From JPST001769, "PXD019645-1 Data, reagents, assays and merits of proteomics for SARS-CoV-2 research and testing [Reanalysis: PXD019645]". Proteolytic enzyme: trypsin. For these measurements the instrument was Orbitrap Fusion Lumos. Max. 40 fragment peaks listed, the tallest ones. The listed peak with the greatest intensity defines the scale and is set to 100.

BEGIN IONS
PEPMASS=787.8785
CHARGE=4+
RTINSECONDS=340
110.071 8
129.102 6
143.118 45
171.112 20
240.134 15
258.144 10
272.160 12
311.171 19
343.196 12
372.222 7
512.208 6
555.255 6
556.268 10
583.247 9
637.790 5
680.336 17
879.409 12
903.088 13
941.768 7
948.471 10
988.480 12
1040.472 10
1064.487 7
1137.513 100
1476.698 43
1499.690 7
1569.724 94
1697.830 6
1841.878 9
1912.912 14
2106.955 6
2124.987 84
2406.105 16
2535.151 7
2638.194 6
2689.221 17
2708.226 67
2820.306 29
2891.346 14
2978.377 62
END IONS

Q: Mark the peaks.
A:
680.34 y6
1040.47 y10
1137.51 y11 +P
637.79 y12 2+ +H
1569.72 y15 +PPT
1697.83 y16 +K
1912.91 y18 +SQ
2124.99 y20 +PD
2406.11 y23 +SGH
2535.15 y24 +E
879.41 y25 3+ +T
903.09 y26 3+ +A
2820.31 y27 +L
2891.35 y28 +A
2978.38 y29 +S
171.11 b2 +AV
258.14 b3 +S
2689.22 y26-H2O
240.13 b3-H2O
311.17 b4-H2O
143.12 a2
272.16 internal SAL
343.20 internal SALA
556.27 internal PDSQK
110.07 immonium H

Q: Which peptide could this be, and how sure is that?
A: AVSALATESGHPDSQKPPTHPGTSDSYSAPR, 0.99

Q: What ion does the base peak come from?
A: m/z 1137.513 is due to y11, that is, the last 11 residues (PGTSDSYSAPR), charge 1+.